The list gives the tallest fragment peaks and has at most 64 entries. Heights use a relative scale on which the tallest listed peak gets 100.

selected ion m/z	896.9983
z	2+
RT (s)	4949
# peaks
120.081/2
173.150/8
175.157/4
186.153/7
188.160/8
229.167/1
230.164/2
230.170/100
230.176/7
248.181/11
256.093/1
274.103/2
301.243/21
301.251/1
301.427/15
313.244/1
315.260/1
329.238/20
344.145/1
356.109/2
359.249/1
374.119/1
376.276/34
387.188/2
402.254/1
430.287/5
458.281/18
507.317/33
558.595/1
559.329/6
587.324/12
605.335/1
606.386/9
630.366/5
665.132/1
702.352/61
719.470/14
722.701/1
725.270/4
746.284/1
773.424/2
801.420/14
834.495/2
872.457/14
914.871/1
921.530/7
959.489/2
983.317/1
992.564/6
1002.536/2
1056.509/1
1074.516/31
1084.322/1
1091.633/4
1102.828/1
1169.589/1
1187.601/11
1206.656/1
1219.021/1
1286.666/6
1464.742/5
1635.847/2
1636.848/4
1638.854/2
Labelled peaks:
y(1) +K(tmt) 376.276
y(2) +M 507.317
y(3) +V 606.386
y(4) +L 719.470
y(5) +D 834.495
y(6) +S 921.530
y(7) +A 992.564
y(8) +V 1091.633
y(9) +D 1206.656
y(11) +EE 1464.742
b(1) +(tmt)-V 329.238
b(2) +E 458.281
b(3) +E 587.324
b(4) +D 702.352
b(5) +V 801.420
b(6) +A 872.457
b(7) +S 959.489
b(8) +D 1074.516
b(9) +L 1187.601
b(10) +V 1286.666
y(1)-NH3 359.249
b(8)-H2O 1056.509
b(9)-H2O 1169.589
a(1) 301.243
a(2) 430.287
a(3) 559.329
a(5) 773.424
int. ASD-H2O 256.093
int. ASD 274.103
int. EDV 344.145
int. EED-H2O 356.109
int. EED 374.119
int. ASDL 387.188
tag ion 230.170
Peptide matches:
#1 (tmt)-VEEDVASDLVMK(tmt) [0.90]
Modifications: a TMT 6/10/11-plex tag on the N-terminus and a TMT 6/10/11-plex tag on K12
Chemical formula: C72[13C]8H135N15[15N]2O26S
Calculated mass: 1791.9694 Da
Error: +7.1 ppm
Explained intensity: 82%
Cleavages seen: 11 of 11
Species: Mus musculus
Precursor neutral mass: 1791.982 Da

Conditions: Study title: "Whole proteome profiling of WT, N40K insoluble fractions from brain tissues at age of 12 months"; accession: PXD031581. Species of origin: Mus musculus. Recorded for this sample: run type: fraction series; material: hippocampus; time: 12 months of age; extract: RIPA-insoluble fraction (8 M urea, 2% SDS); tmt mix: wild type and N40K transgenic; fraction: 29. Protease used: trypsin. Instrument: Q Exactive HF; fragmentation: HCD.